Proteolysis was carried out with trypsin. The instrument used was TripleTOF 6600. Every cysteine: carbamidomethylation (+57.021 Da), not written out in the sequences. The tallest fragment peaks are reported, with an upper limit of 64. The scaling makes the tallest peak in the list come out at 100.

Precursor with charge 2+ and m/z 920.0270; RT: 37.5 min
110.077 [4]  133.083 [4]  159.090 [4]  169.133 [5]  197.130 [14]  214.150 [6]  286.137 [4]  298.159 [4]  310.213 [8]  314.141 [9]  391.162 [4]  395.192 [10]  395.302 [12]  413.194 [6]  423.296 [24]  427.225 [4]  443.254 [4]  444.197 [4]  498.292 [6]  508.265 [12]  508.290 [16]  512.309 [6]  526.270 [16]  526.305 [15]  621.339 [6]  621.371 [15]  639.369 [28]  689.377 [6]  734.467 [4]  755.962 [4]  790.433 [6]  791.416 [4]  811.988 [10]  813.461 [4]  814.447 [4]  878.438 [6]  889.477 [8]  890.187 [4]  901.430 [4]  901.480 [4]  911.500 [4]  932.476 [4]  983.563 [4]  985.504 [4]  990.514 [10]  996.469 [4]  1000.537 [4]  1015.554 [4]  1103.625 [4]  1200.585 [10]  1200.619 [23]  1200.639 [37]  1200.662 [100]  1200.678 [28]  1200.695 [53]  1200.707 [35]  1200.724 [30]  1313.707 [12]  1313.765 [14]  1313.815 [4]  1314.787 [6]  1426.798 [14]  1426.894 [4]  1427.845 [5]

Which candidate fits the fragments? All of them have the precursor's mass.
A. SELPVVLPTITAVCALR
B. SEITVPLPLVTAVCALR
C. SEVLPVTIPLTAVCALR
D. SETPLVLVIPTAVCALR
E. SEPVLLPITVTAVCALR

E: SEPVLLPITVTAVCALR.

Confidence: near certain
Fragment assignments:
689.38 y6+
790.43 y7+
889.48 y8+
990.51 y9+
1103.63 y10+
1200.68 y11+
1313.77 y12+
1426.80 y13+
811.99 y15++
314.14 b3+
413.19 b4+
526.31 b5+
639.37 b6+
395.19 b4-H2O+
508.27 b5-H2O+
621.37 b6-H2O+
286.14 a3+
498.29 a5+
911.50 precursor-NH3++
310.21 internal PVL
423.30 internal PVLL
512.31 internal PITVT
1314.79 y12+ M+1